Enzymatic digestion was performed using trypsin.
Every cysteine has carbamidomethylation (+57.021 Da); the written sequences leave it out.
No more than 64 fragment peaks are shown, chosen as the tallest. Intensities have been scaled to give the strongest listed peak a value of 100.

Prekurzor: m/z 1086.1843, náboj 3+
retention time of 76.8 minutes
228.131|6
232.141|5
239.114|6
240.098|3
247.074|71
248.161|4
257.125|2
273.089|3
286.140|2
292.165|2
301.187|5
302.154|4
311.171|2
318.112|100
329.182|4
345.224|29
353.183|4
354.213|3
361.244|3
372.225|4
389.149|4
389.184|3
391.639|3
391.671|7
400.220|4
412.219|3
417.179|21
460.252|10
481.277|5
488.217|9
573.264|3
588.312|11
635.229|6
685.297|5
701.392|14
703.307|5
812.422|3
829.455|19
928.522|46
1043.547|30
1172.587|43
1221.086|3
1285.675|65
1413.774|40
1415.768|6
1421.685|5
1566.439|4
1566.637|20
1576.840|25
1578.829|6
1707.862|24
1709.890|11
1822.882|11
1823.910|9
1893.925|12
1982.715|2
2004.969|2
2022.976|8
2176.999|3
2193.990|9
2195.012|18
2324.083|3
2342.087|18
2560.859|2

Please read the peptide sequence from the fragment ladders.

Precursor m/z 1086.1843, charge 3+, neutral mass 3255.531 Da.

Take water plus a proton (19.018) as the start and read the y series from the C-terminus:
y2 232.141: +213.123 = possibly G + R, or N + V
y3 345.224: +113.083 = L/I
y4 460.252: +115.028 = D
y5 588.312: +128.060 = Q
y6 701.392: +113.080 = L/I
y7 829.455: +128.063 = Q
y8 928.522: +99.067 = V
y9 1043.547: +115.025 = D
y10 1172.587: +129.040 = E
y11 1285.675: +113.088 = L/I
y12 1413.774: +128.099 = K
y13 1576.840: +163.066 = Y
y14 1707.862: +131.022 = M
y15 1822.882: +115.020 = D
y16 1893.925: +71.043 = A
y17 2022.976: +129.051 = E
y19 2195.012: +172.036 = possibly D + G
y20 2342.087: +147.075 = F
From: last y ion; to: whole peptide (MH+); difference: 914.45 = an unresolved gap

With a proton (1.007) as the starting point, the b ladder from the N-terminus reads:
b2 247.074: +246.067 = possibly D + M
b3 318.112: +71.038 = A
b4 417.179: +99.067 = V
b5 488.217: +71.038 = A
b? 703.307: +215.090 = possibly N + T, or Q + S

Joining the ladders at b 703.307 and y 2342.087: 212.15 = possibly L/I + V

From these steps alone: <gap 246.067>AVA<gap 215.090><gap 212.15>F<gap 172.036>EADMYKLEDVQLQDL<gap 213.123>. Each L may be isoleucine.

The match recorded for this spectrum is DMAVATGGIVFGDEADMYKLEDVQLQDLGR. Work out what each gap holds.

- DM: calculated 246.067, observed 246.067
- TGG: calculated 215.091, observed 215.090
- IV: calculated 212.152, observed 212.15
- GD: calculated 172.048, observed 172.036
- GR: calculated 213.123, observed 213.123
Whole peptide: calculated 3255.543 Da, measured 3255.531.

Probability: 99%
Labelled peaks:
y2 232.141
y3 345.224
y4 460.252
y5 588.312
y6 701.392
y7 829.455
y8 928.522
y9 1043.547
y10 1172.587
y11 1285.675
y12 1413.774
y13 1576.840
y14 1707.862
y15 1822.882
y16 1893.925
y17 2022.976
y19 2195.012
y20 2342.087
y21^2+ 1221.086
b2 247.074
b3 318.112
b4 417.179
b5 488.217
b8 703.307
y7-NH3 812.422
y17-H2O 2004.969
y19-H2O 2176.999
y20-H2O 2324.083
b8-H2O 685.297
a4 389.184
internal-DLG 286.140
internal-YK 292.165
internal-MAV 302.154
internal-VATG 329.182